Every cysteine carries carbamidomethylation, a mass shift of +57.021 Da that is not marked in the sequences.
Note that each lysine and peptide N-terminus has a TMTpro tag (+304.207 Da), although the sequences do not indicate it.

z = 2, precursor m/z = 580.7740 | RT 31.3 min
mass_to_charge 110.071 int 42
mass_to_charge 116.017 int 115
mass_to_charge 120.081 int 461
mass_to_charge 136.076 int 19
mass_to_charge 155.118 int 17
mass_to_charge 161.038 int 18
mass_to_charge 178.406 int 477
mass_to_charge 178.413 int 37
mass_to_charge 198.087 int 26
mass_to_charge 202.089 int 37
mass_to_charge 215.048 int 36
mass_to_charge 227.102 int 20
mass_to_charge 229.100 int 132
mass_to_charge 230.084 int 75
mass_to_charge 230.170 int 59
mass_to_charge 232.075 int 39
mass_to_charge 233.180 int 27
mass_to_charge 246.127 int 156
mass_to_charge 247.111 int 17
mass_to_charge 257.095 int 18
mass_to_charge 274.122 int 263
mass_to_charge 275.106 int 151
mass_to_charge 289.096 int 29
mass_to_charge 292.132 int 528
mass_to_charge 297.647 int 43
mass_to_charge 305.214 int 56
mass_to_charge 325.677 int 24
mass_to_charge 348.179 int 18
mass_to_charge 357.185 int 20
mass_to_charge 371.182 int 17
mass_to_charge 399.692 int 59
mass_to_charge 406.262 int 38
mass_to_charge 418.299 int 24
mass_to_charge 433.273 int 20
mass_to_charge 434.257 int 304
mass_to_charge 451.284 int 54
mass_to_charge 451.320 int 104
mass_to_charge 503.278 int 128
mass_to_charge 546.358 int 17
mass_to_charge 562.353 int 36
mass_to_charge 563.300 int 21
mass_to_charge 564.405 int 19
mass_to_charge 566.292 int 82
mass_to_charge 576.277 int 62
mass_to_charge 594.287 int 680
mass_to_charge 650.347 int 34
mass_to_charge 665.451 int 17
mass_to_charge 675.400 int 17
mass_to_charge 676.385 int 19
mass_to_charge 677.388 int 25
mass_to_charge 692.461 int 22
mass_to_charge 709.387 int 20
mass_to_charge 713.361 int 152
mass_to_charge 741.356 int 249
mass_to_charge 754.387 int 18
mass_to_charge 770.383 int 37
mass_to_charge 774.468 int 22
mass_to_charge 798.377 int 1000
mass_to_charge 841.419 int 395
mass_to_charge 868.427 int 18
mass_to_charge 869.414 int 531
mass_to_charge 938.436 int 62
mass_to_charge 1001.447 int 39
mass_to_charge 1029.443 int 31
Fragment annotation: imm. F (120.08), int(AC) (232.08), y2-H2O (274.12), int(GAC) (289.10), y2 (292.13), intact tag (305.21), a1 (406.26), b1 (434.26), a2 (566.29), b2-H2O (576.28), b2 (594.29), a3 (713.36), b3 (741.36), a4 (770.38), b4 (798.38), a5 (841.42), b5 (869.41), a6 (1001.45), b6 (1029.44)
Peptide: ECFGACL, firm
Theoretical neutral mass: 1159.5327 Da | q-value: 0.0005 | Taxon: Homo sapiens | Residues the ladder does not order: none

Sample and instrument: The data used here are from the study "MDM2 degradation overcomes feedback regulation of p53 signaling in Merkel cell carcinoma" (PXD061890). The sample was obtained from Homo sapiens. Protease used: trypsin. Run on Orbitrap Fusion Lumos, fragmented with HCD.